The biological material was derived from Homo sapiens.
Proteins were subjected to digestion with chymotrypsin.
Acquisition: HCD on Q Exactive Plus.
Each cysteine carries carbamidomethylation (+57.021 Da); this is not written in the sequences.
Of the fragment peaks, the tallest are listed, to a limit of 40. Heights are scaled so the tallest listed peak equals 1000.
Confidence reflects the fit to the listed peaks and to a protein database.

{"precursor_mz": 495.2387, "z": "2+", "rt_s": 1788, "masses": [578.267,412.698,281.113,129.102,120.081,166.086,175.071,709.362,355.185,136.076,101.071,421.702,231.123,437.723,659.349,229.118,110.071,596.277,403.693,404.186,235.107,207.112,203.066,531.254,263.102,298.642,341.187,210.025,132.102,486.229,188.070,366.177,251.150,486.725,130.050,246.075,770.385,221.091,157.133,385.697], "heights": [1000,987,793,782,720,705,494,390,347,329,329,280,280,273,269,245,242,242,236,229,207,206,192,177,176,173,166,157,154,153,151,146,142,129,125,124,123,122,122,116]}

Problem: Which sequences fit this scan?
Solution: DSQKHIDF, 99%

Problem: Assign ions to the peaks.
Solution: 578.267 = b5-H2O; 412.698 = b7²⁺; 281.113 = y2; 120.081 = imm F; 166.086 = y1; 175.071 = a2; 709.362 = b6; 355.185 = b6²⁺; 101.071 = imm Q; 437.723 = y7²⁺; 659.349 = y5; 229.118 = int(ID); 110.071 = imm H; 596.277 = b5; 403.693 = b7-H2O²⁺; 404.186 = b7-NH3²⁺; 203.066 = b2; 531.254 = y4; 263.102 = y2-H2O; 298.642 = b5²⁺; 486.229 = parent-H2O²⁺; 366.177 = int(HID); 251.150 = int(HI); 486.725 = parent-NH3²⁺; 770.385 = y6-NH3; 385.697 = y6-NH3²⁺

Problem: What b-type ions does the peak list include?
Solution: b2, b5, b6 and b7.

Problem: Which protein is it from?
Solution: Small ribosomal subunit protein uS4 (RPS9, P46781), residues 152 to 159.

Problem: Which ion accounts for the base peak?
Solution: At m/z 578.267: b5-H2O, corresponding to the first 5 residues (DSQKH), charge 1+ after loss of water.